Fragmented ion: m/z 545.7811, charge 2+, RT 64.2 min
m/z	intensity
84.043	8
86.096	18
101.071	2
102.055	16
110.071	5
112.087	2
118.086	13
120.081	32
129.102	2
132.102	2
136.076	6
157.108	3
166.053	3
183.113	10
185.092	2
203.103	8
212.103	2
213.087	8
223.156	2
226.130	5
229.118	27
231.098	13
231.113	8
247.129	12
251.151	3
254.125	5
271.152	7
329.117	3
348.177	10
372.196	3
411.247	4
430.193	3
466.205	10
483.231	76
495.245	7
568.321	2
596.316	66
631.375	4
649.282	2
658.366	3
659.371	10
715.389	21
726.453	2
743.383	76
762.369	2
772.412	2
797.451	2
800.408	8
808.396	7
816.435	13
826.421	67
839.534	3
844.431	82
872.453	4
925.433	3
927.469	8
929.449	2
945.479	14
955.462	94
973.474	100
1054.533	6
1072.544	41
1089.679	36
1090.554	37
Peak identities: 118.086 y1 +V, 247.129 y2 +E, 348.177 y3 +T, 495.245 y4 +F, 271.152 b2 +RN, 483.231 b4 +PD, 596.316 b5 +I, 743.383 b6 +F, 372.196 b6^2+, 844.431 b7 +T, 973.474 b8 +E, 229.118 y2-H2O, 254.125 b2-NH3, 466.205 b4-NH3, 826.421 b7-H2O, 955.462 b8-H2O, 568.321 a5, 715.389 a6, 816.435 a7, 945.479 a8, 1090.554 precursor, 185.092 int. PD-CO, 203.103 int. TE-CO, 212.103 int. NP, 213.087 int. PD, 231.098 int. TE, 84.043 E-H2O immonium, 86.096 L/I immonium, 102.055 E immonium, 112.087 R-NH3 immonium, 120.081 F immonium
Best hit: RNPDIFTEV
ID confidence: almost certain, 99%
Modifications: none; Elemental formula: C48H75N13O16; Explained intensity: 81%; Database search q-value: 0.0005; Observed mass: 1089.548 Da; Order not fixed by the main ion series: R1-N2, P3-D4

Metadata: The sample originates from Homo sapiens. Experimental condition: run type: fraction series; strain: SK-N-MC expressing HLA-A*02:01; material: cells; health: Ewing sarcoma; treatment: untreated; extract: HLA class I peptides (bb7.2 immunoprecipitation); fraction: 3. Protease digestion: not performed. Spectra were acquired on Orbitrap Fusion.